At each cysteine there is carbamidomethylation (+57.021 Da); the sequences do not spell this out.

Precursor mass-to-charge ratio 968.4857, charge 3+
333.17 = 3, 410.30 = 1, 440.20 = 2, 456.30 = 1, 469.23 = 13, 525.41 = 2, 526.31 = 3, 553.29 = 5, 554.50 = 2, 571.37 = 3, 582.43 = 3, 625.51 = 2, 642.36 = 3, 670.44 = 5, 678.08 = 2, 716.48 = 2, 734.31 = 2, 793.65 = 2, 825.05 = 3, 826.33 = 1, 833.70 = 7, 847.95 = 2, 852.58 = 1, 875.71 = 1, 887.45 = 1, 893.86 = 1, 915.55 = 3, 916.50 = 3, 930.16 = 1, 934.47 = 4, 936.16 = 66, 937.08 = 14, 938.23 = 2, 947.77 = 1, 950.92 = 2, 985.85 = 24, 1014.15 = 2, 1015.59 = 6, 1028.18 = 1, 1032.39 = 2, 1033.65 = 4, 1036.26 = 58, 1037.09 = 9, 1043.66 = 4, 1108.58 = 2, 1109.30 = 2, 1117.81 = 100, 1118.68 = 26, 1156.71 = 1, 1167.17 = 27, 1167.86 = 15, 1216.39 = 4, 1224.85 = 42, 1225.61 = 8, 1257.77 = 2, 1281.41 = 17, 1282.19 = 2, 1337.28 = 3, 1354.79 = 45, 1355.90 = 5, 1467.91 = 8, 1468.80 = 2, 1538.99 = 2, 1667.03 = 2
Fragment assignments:
333.17,y3 +GTR
936.16,y16++
985.85,y17++ +V
1036.26,y18++ +T
1117.81,y19++ +Y
1167.17,y20++ +V
1224.85,y21++ +D
1281.41,y22++ +L
571.37,b6
670.44,b7 +V
833.70,b8 +Y
934.47,b9 +T
1033.65,b10 +V
1043.66,y9-H2O
553.29,b6-H2O
1015.59,b10-H2O
1354.79,b13-H2O
642.36,a7
1355.90,b13-H2O iso1
Best hit: VGGELDVYTVPELEEVLTPMRQDGTR
Conf.: 90%
Formula: C125H203N33O44S
Monoisotopic mass: 2902.4382 Da
Intensity explained: 72%
Cleavages seen: 8 of 25
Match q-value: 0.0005
Protein's organism: Staphylococcus aureus
Residues the ladder does not order: V1-E4, P11-D23, G24-R26

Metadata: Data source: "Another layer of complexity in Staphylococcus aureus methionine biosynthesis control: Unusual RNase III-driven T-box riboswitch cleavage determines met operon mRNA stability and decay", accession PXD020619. Source organism: Staphylococcus aureus subsp. aureus str. Newman. Peptides were produced with trypsin as the protease. Fragmentation = CID. Fragment m/z values are accurate only to about 0.5.